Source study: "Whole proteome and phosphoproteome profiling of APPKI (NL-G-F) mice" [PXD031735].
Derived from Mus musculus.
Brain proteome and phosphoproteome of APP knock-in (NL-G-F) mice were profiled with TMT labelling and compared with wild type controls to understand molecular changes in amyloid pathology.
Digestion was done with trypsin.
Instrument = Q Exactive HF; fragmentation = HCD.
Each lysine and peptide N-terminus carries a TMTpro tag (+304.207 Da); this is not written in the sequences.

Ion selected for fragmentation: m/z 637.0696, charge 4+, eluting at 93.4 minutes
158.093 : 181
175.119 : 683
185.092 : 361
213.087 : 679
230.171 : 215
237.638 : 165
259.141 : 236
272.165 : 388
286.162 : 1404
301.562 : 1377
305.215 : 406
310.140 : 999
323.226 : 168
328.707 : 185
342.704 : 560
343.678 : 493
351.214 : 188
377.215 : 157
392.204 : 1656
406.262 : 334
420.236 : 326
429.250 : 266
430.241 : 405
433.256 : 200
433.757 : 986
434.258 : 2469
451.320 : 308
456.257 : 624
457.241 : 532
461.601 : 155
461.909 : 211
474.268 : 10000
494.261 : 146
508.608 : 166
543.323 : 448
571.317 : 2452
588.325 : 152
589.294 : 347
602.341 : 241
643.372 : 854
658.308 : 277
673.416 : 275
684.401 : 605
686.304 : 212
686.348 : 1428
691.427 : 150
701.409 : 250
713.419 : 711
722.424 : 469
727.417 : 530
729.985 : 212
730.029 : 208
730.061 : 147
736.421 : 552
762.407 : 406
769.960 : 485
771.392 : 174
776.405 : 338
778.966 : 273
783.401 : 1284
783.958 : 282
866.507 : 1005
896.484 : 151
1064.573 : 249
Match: EHLLS(ph)PPRS(ph)PALPPDPTTR [99%]
Modifications: phosphorylation on S5 and phosphorylation on S9; Elemental formula: C100[13C]7H176N28[15N]2O37P2; Precursor error: +1.2 ppm; Intensity explained: 74%; Protein match: Protein shisa-7 (Shisa7, Q8C3Q5); Protein positions: 447-465; Protein's organism: Mus musculus
Peaks accounted for: [(474.27, "y4"), (434.26, "b1"), (571.32, "b2"), (392.20, "y7(2+)"), (686.35, "y6"), (286.16, "b2(2+)"), (783.40, "y7"), (866.51, "b5-H3PO4"), (310.14, "int(PPD)"), (433.76, "b5-H3PO4(2+)"), (175.12, "y1"), (213.09, "int(PD)"), (456.26, "y4-H2O"), (684.40, "b3"), (342.70, "b3(2+)"), (457.24, "y4-NH3"), (343.68, "y6(2+)"), (543.32, "a2"), (305.22, "tag ion"), (185.09, "int(PD-CO)"), (589.29, "y5"), (776.41, "b11-H3PO4(2+)"), (406.26, "a1"), (1064.57, "y10"), (259.14, "y2-NH3"), (686.30, "int(PPRS(ph)PA)"), (351.21, "int(PPR)"), (158.09, "y1-NH3"), (237.64, "y4(2+)"), (377.22, "y3"), (896.48, "y8")]